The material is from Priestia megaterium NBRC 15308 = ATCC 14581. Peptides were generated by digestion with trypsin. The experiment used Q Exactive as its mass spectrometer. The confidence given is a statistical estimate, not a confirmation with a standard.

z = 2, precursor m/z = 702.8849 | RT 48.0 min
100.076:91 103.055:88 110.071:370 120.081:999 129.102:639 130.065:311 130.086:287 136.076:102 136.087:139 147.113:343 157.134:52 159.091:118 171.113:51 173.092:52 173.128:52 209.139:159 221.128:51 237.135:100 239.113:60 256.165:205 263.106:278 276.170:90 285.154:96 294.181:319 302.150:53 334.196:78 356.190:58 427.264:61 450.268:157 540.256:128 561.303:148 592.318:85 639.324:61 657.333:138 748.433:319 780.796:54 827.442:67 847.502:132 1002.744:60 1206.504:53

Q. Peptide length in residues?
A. 13 residues in total.

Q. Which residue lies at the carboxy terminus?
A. Lysine, K.

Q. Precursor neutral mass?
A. The calculation (m/z − 1.00728) × 2 returns 1403.755 Da.

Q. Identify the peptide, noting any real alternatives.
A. ATFTHVAVQGVFK
Certainty: near certain, 99%
Could also be: none in contention

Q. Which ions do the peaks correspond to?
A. 110.071 Imm-H | 120.081 Imm-F | 129.102 y1-H2O | 130.086 y1-NH3 | 147.113 y1 | 171.113 int. VA | 173.092 b2 | 209.139 int. HV-CO | 237.135 int. HV | 239.113 int. TH | 276.170 y2-H2O | 285.154 int. VQG | 294.181 y2 | 302.150 b3-H2O | 356.190 int. AVQG | 450.268 y4 | 540.256 b5-H2O | 561.303 y5-NH3 | 639.324 b6-H2O | 657.333 b6 | 748.433 y7 | 827.442 b8 | 847.502 y8

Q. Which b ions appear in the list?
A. b2, b6 and b8.

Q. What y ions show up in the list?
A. y1, y2, y4, y7 and y8.